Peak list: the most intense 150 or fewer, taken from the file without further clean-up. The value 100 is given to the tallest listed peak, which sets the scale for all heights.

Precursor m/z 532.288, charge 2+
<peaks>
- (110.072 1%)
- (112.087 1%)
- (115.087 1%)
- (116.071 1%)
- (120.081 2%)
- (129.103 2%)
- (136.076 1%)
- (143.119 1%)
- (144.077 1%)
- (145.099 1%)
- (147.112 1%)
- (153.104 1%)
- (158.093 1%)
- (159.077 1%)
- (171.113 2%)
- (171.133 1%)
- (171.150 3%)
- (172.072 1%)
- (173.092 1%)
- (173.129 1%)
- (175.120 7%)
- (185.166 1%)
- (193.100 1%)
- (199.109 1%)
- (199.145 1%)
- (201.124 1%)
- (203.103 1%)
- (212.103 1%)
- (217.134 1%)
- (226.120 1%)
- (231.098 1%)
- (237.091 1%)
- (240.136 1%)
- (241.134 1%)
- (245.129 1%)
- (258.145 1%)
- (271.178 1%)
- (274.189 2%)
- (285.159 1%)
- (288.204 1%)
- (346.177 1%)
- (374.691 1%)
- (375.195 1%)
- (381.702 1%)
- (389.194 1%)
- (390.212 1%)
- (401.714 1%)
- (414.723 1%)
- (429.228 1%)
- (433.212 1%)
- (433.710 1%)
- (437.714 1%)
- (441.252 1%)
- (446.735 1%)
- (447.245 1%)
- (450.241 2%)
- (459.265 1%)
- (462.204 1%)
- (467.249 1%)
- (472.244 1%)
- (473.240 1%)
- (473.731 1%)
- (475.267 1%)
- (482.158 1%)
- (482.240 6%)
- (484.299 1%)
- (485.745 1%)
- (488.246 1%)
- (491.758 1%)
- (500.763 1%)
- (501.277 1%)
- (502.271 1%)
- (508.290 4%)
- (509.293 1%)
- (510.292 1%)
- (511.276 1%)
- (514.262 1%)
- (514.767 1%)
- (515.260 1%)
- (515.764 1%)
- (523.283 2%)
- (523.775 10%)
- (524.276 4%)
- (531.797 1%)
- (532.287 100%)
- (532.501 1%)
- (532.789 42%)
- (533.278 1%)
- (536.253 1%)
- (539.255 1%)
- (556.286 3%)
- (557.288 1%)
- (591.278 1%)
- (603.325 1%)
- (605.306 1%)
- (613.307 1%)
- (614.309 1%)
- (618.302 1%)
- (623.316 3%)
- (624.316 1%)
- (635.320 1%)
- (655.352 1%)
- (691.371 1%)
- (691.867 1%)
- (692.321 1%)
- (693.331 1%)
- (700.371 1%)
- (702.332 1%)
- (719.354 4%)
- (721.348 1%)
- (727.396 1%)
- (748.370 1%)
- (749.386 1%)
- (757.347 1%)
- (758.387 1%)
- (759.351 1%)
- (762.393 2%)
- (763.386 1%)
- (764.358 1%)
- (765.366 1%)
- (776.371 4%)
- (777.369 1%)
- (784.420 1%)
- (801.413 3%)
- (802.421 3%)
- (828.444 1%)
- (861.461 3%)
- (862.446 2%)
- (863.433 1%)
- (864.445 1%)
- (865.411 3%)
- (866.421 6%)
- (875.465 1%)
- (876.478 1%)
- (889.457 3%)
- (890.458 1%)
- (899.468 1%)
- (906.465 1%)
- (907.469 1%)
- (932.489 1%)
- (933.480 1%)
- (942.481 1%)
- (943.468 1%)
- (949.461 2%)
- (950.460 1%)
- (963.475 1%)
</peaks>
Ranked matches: {"NGLRDGYIR": "99%"}
Mods: none | Calculated monoisotopic mass: 1062.5570 Da | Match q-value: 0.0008 | Residues whose order the peaks leave open: none
What each peak is: 112.087 immonium R-NH3; 136.076 immonium Y; 144.077 a2; 158.093 y1-NH3; 172.072 b2; 175.120 y1; 271.178 y2-NH3; 285.159 b3; 288.204 y2; 381.702 y6-NH3²⁺; 390.212 y6²⁺; 475.267 y8²⁺; 508.290 y4; 509.293 y4 iso1; 510.292 y4 iso2; 523.283 p-H2O²⁺; 523.775 p-NH3²⁺; 524.276 p-NH3²⁺ iso1; 532.287 p²⁺; 532.789 p²⁺ iso1; 539.255 b5-NH3; 556.286 b5; 557.288 b5 iso1; 605.306 y5-H2O; 613.307 b6; 614.309 b6 iso1; 623.316 y5; 624.316 y5 iso1; 759.351 b7-NH3; 762.393 y6-NH3; 776.371 b7; 777.369 b7 iso1; 861.461 a8; 889.457 b8; 890.458 b8 iso1
Likely also present: ISGLTSEEAR/2 at m/z 531.78, with 201.124 b2; 258.145 b3; 591.278 y5; 692.321 y6; 949.461 y9

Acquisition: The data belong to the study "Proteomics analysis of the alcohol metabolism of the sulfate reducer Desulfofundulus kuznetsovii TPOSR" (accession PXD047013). Derived from Desulfofundulus sp. TPOSR. Recorded for this sample: strain: TPOSR (DSM 110707); genome: GCF_011393055.1; material: cells; treatment: lactate (20 mM) as electron donor; time: mid-exponential phase. Cleavage enzyme: trypsin. Spectra from Orbitrap Exploris 480, fragmentation method HCD.